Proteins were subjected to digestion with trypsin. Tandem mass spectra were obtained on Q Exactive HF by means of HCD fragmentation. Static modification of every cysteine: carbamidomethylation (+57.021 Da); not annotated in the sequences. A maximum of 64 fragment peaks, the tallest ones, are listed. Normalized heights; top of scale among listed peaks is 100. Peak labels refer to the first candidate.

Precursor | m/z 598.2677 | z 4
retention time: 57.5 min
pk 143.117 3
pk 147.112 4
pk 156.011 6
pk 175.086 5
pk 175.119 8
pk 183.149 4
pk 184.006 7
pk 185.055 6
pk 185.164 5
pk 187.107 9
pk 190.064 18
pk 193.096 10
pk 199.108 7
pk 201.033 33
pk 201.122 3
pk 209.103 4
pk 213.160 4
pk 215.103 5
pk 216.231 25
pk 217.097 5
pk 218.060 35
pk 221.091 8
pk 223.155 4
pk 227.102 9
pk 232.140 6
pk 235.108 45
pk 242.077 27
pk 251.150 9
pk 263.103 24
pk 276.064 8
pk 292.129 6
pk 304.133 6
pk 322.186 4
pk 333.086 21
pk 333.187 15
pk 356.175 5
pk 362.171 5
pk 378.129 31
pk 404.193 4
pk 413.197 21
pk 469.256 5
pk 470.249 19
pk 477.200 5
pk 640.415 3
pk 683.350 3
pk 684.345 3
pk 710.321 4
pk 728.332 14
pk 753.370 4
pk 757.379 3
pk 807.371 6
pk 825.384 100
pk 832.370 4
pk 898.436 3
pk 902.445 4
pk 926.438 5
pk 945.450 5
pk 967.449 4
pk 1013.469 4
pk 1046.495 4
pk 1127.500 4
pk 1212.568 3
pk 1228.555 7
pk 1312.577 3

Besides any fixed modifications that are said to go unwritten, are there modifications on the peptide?
Negative.

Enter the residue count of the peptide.
The peptide is 21 residues long.

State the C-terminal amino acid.
R, arginine.

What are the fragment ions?
825.384 [y7], 235.108 [DF-CO internal], 218.060 [b2], 378.129 [DFD internal], 263.103 [DF internal], 413.197 [y7++], 333.086 [b3], 470.249 [y4], 190.064 [a2], 333.187 [y3], 728.332 [y6], 227.102 [PE internal], 187.107 [DV-CO internal], 251.150 [HI internal], 175.119 [y1], 276.064 [CD internal], 1228.555 [y11], 199.108 [TP internal], 232.140 [y2], 807.371 [y7-H2O], 926.438 [y8], 469.256 [FAHI internal], 362.171 [FDV internal], 215.103 [DV internal], 477.200 [DFDV internal], 710.321 [y6-H2O], 1127.500 [y10], 209.103 [AH internal], 322.186 [AHI internal], 404.193 [y7-H2O++], 223.155 [HI-CO internal], 1013.469 [y9], 898.436 [y16++]

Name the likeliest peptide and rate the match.
GCDFDVFAHITNSTPEEHTGR
Assignment confidence: confident, 99%

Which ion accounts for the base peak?
Peak at m/z 825.384, assigned y7: the last 7 residues (PEEHTGR), charge 1+.

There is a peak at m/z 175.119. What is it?
Ion: y1. m/z: 175.119. Corresponds to the last residue (R), charge 1+.